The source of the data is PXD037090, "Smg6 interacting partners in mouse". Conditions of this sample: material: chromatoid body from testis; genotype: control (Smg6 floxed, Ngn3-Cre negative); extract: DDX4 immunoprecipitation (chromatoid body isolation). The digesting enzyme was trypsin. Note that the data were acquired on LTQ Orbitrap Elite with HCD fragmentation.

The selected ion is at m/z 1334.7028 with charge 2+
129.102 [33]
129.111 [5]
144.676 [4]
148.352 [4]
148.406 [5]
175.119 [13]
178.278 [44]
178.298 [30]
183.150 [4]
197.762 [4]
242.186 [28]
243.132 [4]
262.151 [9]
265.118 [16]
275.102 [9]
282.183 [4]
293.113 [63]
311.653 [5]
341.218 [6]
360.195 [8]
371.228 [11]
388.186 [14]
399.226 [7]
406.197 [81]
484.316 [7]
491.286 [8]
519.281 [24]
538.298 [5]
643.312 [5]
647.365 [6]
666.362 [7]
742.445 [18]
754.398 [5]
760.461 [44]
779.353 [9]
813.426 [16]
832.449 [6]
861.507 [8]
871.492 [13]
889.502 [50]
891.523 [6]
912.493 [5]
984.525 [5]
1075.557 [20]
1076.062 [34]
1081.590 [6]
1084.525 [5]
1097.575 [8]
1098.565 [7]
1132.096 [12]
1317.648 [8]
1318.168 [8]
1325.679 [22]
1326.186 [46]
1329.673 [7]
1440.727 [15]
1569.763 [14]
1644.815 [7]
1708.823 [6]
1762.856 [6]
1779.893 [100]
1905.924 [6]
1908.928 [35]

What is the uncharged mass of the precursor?
The value is 2667.391 Da, the product of (m/z − 1.00728) and 2.

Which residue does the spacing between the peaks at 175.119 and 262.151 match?
The gap comes to 87.032. The residue that fits is serine (S), residue mass 87.032.

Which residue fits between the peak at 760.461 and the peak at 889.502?
The two peaks differ by 129.041; this matches glutamate (E), residue mass 129.043.

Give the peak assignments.
175.119 [y1 +R], 262.151 [y2 +S], 538.298 [y4 +YI], 666.362 [y5 +Q], 813.426 [y6 +F], 912.493 [y7 +V], 1097.575 [y9 +NA], 1440.727 [y12 +TNQ], 1569.763 [y13 +E], 1779.893 [y15 +PI], 1908.928 [y16 +E], 1075.557 [y18^2+ +KL], 293.113 [b2 +EY], 406.197 [b3 +I], 519.281 [b4 +I], 760.461 [b6 +KL], 889.502 [b7 +E], 275.102 [b2-H2O], 388.186 [b3-H2O], 742.445 [b6-H2O], 871.492 [b7-H2O], 265.118 [a2], 491.286 [a4], 861.507 [a7], 1326.186 [p-NH3^2+], 242.186 [internal-IK], 243.132 [internal-LE], 371.228 [internal-KLE], 484.316 [internal-IKLE], 1076.062 [y18^2+ 13C]

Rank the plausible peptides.
EYIIKLEPIETNQNAVFQYISR, very high

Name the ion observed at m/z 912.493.
That's y7 at m/z 912.493, in other words the last 7 residues (VFQYISR), charge 1+.